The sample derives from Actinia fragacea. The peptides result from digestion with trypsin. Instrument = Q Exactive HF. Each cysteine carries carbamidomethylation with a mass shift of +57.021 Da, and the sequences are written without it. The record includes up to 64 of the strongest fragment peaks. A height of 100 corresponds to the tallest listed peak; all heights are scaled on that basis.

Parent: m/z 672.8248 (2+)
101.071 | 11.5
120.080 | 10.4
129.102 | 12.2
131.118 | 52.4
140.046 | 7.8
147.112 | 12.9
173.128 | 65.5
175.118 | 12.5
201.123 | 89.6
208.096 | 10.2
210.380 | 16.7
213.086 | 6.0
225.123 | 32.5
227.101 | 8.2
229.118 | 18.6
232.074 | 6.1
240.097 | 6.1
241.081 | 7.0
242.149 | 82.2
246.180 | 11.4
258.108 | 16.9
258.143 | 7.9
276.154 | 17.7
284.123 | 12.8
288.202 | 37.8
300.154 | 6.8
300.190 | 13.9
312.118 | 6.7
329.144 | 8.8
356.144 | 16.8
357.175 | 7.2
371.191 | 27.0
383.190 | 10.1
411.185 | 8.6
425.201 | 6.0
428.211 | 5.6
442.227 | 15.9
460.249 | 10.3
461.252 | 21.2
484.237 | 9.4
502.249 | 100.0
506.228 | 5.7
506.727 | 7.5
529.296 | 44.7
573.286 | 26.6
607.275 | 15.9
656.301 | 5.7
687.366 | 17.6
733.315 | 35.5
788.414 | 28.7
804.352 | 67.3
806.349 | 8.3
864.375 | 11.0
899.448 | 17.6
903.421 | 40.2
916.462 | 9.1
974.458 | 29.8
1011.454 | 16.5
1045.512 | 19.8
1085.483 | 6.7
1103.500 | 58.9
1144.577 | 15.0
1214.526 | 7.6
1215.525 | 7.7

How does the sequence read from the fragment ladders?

The precursor has m/z 672.8248 and charge 2+, which gives a neutral mass of 1343.635 Da.

The y series is read from the C-terminus and starts from water plus a proton (19.018):
y1 147.112: +128.094 = K
y2 276.154: +129.042 = E
y4 502.249: +226.095 = a gap (could be E + P, in either order)
y5 573.286: +71.037 = A
y6 733.315: +160.029 = C(+57.02)
y7 804.352: +71.037 = A
y8 903.421: +99.069 = V
y9 974.458: +71.037 = A
y10 1103.500: +129.042 = E
The gap from the last y ion to the whole peptide (MH+) is 241.14, which corresponds to a gap (could be L/I + Q, in either order)

Series: b; read from: N-terminus; start: a proton (1.007):
b2 242.149: +241.142 = a gap (could be L/I + Q, in either order)
b3 371.191: +129.042 = E
b4 442.227: +71.036 = A

So far the sequence reads {241.142}EAVACA{226.095}EK, with masses in place of the unread parts.

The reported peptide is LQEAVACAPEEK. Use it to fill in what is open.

241.142: LQ, 241.143 by calculation
226.095: PE, 226.095 by calculation
Total: 1343.639 Da calculated, 1343.635 Da from the precursor.

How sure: 0.99
Labelled peaks: 101.071 -> imm. Q; 129.102 -> y(1)-H2O; 147.112 -> y(1); 225.123 -> b(2)-NH3; 227.101 -> int PE; 232.074 -> int AC; 240.097 -> int QE-H2O; 242.149 -> b(2); 258.108 -> int QE; 258.143 -> y(2)-H2O; 276.154 -> y(2); 300.154 -> int EAV; 329.144 -> int QEA; 356.144 -> int PEE; 371.191 -> b(3); 425.201 -> b(4)-NH3; 428.211 -> int QEAV; 442.227 -> b(4); 484.237 -> y(4)-H2O; 502.249 -> y(4); 573.286 -> y(5); 607.275 -> y(11)-H2O²⁺; 733.315 -> y(6); 804.352 -> y(7); 903.421 -> y(8); 974.458 -> y(9); 1085.483 -> y(10)-H2O; 1103.500 -> y(10); 1214.526 -> y(11)-NH3; 1215.525 -> y(11)-NH3 iso1